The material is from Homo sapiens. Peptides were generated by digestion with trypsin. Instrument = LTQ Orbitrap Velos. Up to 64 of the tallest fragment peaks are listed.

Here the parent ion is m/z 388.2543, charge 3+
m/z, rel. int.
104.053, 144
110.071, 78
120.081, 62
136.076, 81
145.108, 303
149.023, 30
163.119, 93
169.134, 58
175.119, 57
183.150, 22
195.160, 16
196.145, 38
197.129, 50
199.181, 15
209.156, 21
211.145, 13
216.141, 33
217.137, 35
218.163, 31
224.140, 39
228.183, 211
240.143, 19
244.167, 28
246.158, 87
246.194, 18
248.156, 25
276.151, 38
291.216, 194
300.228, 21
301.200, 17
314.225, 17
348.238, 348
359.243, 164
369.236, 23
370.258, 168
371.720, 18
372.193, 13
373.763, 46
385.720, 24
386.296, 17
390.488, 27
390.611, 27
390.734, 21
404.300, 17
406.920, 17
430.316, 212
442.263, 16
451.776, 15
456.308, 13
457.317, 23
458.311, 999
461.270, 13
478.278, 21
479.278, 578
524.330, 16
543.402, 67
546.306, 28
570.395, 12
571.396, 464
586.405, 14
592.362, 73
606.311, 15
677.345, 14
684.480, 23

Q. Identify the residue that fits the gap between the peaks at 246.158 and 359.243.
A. A gap of 113.085 fits leucine or isoleucine (L/I), residue mass 113.084.

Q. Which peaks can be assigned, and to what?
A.
| m/z | ion |
|---|---|
| 291.216 | y1+ |
| 348.238 | y2+ |
| 479.278 | y3+ |
| 240.143 | y3++ |
| 592.362 | y4+ |
| 246.158 | b1+ |
| 359.243 | b2+ |
| 458.311 | b3+ |
| 571.396 | b4+ |
| 684.480 | b5+ |
| 461.270 | y3-H2O+ |
| 218.163 | a1+ |
| 430.316 | a3+ |
| 543.402 | a4+ |
| 104.053 | immonium M |
| 145.108 | intact tag |

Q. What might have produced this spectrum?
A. [iTRAQ4plex]-TLVLLMGK[iTRAQ4plex] (prob. 0.99)